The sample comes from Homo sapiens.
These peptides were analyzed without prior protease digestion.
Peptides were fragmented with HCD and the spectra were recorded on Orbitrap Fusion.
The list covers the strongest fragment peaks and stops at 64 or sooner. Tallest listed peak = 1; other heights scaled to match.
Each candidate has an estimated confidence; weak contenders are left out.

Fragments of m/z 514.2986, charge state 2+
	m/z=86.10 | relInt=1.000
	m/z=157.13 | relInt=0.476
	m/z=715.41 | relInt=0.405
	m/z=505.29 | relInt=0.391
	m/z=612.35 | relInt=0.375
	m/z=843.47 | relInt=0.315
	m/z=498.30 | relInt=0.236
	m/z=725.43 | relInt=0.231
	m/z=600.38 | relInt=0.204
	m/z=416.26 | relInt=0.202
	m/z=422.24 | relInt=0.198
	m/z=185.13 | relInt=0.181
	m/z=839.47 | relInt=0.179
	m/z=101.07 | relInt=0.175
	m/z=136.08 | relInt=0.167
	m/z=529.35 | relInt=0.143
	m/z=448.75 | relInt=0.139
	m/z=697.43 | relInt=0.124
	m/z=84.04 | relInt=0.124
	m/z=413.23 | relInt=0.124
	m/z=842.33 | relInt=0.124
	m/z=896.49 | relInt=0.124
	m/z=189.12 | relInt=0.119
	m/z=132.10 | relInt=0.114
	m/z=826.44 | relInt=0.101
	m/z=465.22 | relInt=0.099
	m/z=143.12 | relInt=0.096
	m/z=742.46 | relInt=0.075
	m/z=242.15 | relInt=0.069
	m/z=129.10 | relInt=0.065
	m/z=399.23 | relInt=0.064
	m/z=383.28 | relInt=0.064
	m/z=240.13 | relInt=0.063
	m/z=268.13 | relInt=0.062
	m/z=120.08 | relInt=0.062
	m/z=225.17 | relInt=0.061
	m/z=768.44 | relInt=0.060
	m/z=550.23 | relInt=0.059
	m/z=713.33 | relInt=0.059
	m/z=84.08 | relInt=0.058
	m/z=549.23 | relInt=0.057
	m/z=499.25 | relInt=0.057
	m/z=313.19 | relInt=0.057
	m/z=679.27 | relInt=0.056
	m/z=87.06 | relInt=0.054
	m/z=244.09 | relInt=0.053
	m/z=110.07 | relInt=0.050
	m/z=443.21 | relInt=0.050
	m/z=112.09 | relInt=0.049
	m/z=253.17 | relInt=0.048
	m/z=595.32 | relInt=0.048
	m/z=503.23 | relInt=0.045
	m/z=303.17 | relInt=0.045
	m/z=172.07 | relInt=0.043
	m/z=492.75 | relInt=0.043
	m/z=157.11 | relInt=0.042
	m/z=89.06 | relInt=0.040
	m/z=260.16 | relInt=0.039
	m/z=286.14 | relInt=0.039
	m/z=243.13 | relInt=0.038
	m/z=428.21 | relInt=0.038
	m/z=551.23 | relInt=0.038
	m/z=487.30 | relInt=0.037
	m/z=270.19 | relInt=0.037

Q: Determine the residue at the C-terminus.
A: L/I (leucine or isoleucine).

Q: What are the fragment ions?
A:
m/z 132.10: y1 +L
m/z 260.16: y2 +Q
m/z 416.26: y3 +R
m/z 529.35: y4 +I
m/z 600.38: y5 +A
m/z 715.41: y6 +D
m/z 843.47: y7 +Q
m/z 422.24: y7 2+
m/z 185.13: b2 +AL
m/z 313.19: b3 +Q
m/z 428.21: b4 +D
m/z 499.25: b5 +A
m/z 768.44: b7 +IR
m/z 896.49: b8 +Q
m/z 448.75: b8 2+
m/z 242.15: y2-H2O
m/z 243.13: y2-NH3
m/z 399.23: y3-NH3
m/z 826.44: y7-NH3
m/z 413.23: y7-H2O 2+
m/z 157.13: a2
m/z 505.29: precursor-H2O 2+
m/z 244.09: internal QD
m/z 270.19: internal IR
m/z 84.04: imm(Q-NH3)
m/z 86.10: imm(L/I)
m/z 101.07: imm(Q)
m/z 112.09: imm(R-NH3)

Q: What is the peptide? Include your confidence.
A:
  ALQDAIRQL (prob. 99%)

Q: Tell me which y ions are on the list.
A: y1, y2, y3, y4, y5, y6 and y7.

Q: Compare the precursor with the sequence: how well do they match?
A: m/z calculated: 514.2984. Resulting error: +0.4 ppm.

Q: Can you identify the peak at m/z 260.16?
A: m/z 260.16 is assigned as y2, that is, the last 2 residues (QL), charge 1+.